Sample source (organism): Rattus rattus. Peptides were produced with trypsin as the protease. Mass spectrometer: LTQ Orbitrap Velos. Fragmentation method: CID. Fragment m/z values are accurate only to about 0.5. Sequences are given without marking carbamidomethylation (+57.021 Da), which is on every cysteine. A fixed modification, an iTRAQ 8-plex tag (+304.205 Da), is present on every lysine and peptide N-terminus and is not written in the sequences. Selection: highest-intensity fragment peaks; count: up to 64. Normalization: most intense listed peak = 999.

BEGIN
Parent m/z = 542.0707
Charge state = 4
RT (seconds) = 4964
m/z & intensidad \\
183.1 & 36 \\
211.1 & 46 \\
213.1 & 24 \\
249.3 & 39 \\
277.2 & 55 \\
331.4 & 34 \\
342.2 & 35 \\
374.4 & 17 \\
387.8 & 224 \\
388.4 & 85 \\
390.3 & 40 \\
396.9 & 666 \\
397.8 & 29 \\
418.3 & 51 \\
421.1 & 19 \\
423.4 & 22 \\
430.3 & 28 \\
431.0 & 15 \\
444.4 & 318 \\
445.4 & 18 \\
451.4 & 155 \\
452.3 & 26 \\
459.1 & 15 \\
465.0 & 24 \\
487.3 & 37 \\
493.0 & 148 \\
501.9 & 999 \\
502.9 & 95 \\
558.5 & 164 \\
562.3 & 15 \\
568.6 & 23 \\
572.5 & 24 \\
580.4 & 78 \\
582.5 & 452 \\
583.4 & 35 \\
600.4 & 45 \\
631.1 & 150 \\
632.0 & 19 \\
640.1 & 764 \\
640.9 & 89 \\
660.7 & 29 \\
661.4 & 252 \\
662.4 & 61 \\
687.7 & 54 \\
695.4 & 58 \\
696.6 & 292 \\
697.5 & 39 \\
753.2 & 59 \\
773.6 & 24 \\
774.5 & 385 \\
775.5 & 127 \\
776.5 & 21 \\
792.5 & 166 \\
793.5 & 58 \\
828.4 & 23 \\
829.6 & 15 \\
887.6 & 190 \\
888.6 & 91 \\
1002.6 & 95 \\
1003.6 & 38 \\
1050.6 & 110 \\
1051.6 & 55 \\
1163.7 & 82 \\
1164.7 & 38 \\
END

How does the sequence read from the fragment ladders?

The neutral mass calculated from the precursor m/z 542.0707 and charge 4+ is 2164.254 Da.

Reading the y ions from the C-terminus, with water plus a proton (19.018) as the start:
y1 451.4: +432.4 = K(+304.21)
y2 580.4: +129.0 = E
y3 695.4: +115.0 = D
y4 792.5: +97.1 = P
y6 1002.6: +210.1 = a gap that may be L/I + P (this step gives no order)
Last y ion to MH+: 1162.7 = a gap of unknown composition

b-ion series, N-terminus onward, starting at 1.007 (a proton):
b1 418.3: +417.3 = L/I with the terminal +304.21
b3 661.4: +243.1 = a gap that may be D + Q, or E + N, or G + W, or R + S (this step gives no order)
b4 774.5: +113.1 = L/I
b5 887.6: +113.1 = L/I
b6 1050.6: +163.0 = Y
b7 1163.7: +113.1 = L/I

Reading, N- to C-terminus: L[243.1 Da]LLYL[210.1 Da]PDEK (unresolved stretches are given as masses). Mass does not tell L from I, so L stands for either.

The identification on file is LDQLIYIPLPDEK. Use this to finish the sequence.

243.1 Da is DQ, whose residues add up to 243.086.
210.1 Da is PL, whose residues add up to 210.137.
Total: 2164.260 Da calculated, 2164.254 Da from the precursor.

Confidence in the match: firm
Peak annotations: 387.8 b4(2+) or y4-18(2+) | 390.3 a1 | 396.9 y4(2+) | 418.3 b1 | 444.4 b5(2+) | 451.4 y1 | 452.3 y1 13C | 493.0 y6-18(2+) | 501.9 y6(2+) | 558.5 y7(2+) | 580.4 y2 | 582.5 b7(2+) | 631.1 b8(2+) or y8-18(2+) | 640.1 y8(2+) | 661.4 b3 | 662.4 b3 13C | 695.4 y3 | 696.6 y9(2+) | 753.2 y10(2+) | 774.5 b4 | 792.5 y4 | 887.6 b5 | 888.6 b5 13C | 1002.6 y6 | 1003.6 y6 13C | 1050.6 b6 | 1051.6 b6 13C | 1163.7 b7 | 1164.7 b7 13C